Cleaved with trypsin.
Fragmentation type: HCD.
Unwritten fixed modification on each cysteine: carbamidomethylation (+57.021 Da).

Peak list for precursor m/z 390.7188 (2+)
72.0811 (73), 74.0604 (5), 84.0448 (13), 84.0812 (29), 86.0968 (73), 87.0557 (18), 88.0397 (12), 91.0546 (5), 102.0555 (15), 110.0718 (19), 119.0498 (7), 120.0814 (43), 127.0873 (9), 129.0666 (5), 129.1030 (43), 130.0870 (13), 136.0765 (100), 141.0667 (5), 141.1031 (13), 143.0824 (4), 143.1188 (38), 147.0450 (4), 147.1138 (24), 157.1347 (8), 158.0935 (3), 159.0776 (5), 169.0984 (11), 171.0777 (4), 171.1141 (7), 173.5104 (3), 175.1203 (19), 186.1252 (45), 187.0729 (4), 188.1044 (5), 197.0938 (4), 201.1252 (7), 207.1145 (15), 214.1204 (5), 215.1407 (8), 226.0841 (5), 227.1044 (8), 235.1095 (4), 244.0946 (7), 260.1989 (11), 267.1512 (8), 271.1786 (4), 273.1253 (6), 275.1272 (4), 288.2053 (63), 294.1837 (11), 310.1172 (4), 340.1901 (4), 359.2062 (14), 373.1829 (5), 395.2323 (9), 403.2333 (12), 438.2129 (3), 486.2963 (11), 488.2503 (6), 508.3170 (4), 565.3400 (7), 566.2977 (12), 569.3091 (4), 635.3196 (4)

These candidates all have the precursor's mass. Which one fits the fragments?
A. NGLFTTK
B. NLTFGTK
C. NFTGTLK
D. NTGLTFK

D, sequence NTGLTFK. The counts of b and y ions that match are 1 for A, 1 for B, 2 for C and 5 for D.

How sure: 0.98
Labelled peaks:
147.1138 → y(1)
294.1837 → y(2)
395.2323 → y(3)
508.3170 → y(4)
565.3400 → y(5)
129.1030 → y(1)-H2O
130.0870 → y(1)-NH3
87.0557 → a(1)
188.1044 → a(2)
74.0604 → imm(T)
84.0812 → imm(K-NH3)
86.0968 → imm(L/I)
120.0814 → imm(F)